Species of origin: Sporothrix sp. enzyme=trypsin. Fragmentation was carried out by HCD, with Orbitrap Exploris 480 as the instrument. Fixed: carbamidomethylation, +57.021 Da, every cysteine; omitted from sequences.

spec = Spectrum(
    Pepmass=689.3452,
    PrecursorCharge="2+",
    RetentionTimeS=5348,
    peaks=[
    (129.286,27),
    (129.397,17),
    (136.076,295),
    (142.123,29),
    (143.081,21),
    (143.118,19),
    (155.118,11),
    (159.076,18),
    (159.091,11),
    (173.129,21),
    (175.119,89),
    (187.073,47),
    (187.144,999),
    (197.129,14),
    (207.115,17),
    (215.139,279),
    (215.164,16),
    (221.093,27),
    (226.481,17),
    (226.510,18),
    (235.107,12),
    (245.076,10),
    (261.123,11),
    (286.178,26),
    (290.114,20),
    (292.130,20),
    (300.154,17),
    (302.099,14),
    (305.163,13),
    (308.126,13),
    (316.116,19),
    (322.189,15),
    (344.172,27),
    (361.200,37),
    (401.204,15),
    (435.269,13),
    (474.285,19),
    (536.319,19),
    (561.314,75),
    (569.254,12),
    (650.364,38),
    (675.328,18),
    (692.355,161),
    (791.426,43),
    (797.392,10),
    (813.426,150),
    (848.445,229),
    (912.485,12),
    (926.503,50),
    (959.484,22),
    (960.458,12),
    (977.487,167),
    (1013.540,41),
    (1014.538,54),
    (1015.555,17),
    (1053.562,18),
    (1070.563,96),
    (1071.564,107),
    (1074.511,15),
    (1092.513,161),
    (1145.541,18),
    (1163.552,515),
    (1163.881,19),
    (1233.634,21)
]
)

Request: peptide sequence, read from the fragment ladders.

The precursor ion (m/z 689.3452, charge 2+) has a neutral mass of 1376.676 Da.

From the C-terminus, the y series, with water plus one proton (19.018) as its origin:
y1 175.119: +156.101 = R
y2 361.200: +186.081 = W
y3 474.285: +113.085 = L/I
y4 561.314: +87.029 = S
y5 692.355: +131.041 = M
y6 791.426: +99.071 = V
y7 848.445: +57.019 = G
y8 977.487: +129.042 = E
y9 1092.513: +115.026 = D
y10 1163.552: +71.039 = A
Remainder from the last y ion to MH+: 214.13 = a gap that fits L/I + T (order open)

b ions in order from the N-terminus, measured from a proton (1.007):
b2 215.139: +214.132 = a gap that fits L/I + T (order open)
b3 286.178: +71.039 = A
b4 401.204: +115.026 = D

Combined: [gap 214.132]ADEGVMSLWR. These steps give only the mass of each gap. Read L as L or I.

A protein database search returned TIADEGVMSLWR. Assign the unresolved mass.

TI weighs 214.132, for the gap of 214.132.
Whole peptide: calculated 1376.676 Da, measured 1376.676.

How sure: 99%
Peak annotations: 159.076 [int AD-CO]; 159.091 [W immonium]; 175.119 [y1]; 187.073 [int AD]; 187.144 [a2]; 197.129 [b2-H2O]; 215.139 [b2]; 245.076 [int DE]; 286.178 [b3]; 300.154 [int IAD]; 302.099 [int DEG]; 316.116 [int ADE]; 344.172 [y2-NH3]; 361.200 [y2]; 401.204 [b4]; 474.285 [y3]; 561.314 [y4]; 569.254 [b6-H2O]; 675.328 [y5-NH3]; 692.355 [y5]; 791.426 [y6]; 848.445 [y7]; 959.484 [y8-H2O]; 960.458 [y8-NH3]; 977.487 [y8]; 1074.511 [y9-H2O]; 1092.513 [y9]; 1145.541 [y10-H2O]; 1163.552 [y10]